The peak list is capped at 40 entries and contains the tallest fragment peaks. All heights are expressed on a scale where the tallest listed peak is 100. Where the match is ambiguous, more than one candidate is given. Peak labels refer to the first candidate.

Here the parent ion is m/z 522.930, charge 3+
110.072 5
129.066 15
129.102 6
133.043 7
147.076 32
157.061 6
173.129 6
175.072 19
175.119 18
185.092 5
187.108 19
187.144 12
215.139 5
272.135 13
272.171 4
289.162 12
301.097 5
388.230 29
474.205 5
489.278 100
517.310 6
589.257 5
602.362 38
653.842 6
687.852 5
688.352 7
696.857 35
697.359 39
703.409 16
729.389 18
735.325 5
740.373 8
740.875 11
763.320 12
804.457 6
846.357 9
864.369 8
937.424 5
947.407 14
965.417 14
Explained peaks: [(489.28, "y4"), (697.36, "y12 2+ M+1"), (602.36, "y5"), (696.86, "y12 2+"), (147.08, "a2"), (388.23, "y3"), (175.07, "b2"), (175.12, "y1"), (703.41, "y6"), (947.41, "b9-H2O"), (965.42, "b9"), (272.14, "y2-NH3"), (763.32, "b7"), (187.14, "TL-CO internal"), (289.16, "y2"), (740.88, "y13 2+ M+1"), (846.36, "b8-H2O"), (864.37, "b8"), (740.37, "y13 2+"), (688.35, "y12-H2O 2+ M+1"), (157.06, "b2-H2O"), (804.46, "y7"), (937.42, "a9"), (215.14, "TL internal"), (687.85, "y12-H2O 2+"), (474.21, "b9-H2O 2+"), (735.33, "a7")]
Best hit: SSSSREETTLTVNR [firm, 99%]
Calculated mass: 1565.7645 Da | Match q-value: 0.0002 | Protein: Envoplakin a (evpla, A0A671YGU6) | Position in protein: 1545-1558 | Protein's organism: Sparus aurata | Order not shown by the fragments: S3-E7

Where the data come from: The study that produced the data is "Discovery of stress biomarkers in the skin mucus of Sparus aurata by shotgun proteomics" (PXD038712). The sample was taken from Sparus aurata. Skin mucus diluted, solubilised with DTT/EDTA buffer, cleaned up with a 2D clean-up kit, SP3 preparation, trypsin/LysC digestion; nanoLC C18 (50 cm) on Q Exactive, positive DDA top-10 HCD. Recorded for this sample: material: skin mucus; treatment: hypoxia. Proteins were cut into peptides with trypsin. The instrument in this experiment was Q Exactive.